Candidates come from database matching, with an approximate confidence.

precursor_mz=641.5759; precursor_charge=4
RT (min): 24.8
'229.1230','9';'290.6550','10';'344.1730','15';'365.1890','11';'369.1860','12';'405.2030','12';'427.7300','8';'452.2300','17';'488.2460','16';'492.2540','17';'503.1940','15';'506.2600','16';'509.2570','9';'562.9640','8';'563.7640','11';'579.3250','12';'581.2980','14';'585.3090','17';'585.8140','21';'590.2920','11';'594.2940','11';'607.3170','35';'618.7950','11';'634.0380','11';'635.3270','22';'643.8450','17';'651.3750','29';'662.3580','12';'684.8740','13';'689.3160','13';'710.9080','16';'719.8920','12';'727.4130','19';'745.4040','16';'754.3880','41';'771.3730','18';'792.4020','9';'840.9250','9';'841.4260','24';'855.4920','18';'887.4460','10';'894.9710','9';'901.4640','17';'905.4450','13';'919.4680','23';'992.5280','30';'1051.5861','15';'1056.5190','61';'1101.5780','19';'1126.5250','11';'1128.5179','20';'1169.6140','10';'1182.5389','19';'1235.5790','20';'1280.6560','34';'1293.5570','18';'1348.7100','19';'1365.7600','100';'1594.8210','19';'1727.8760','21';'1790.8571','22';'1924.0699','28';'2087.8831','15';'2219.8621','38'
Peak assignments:
y_6: 662.3580
y_8: 919.4680
y_9: 1056.5190
y_10: 1169.6140
y_10²⁺: 585.3090
y_15²⁺: 840.9250
y_7-CH4SO: 727.4130
y_8-H2O: 901.4640
y_9-CH4SO: 992.5280
y_12-NH3: 1348.7100
b_6-H2O: 590.2920
b_7-H2O²⁺: 369.1860
b_13-NH3²⁺: 689.3160
y_10²⁺+i: 585.8140
Rank 1: (pyro)-QKPDGVFQEDAPVIHQEM(ox)IGGLR, probability 60% / other, probability 40%
Measured neutral mass: 2562.274 Da

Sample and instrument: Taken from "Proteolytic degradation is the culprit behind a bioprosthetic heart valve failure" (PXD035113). Taxon: Homo sapiens. The proteins were cleaved with trypsin. Note that the instrument was maXis.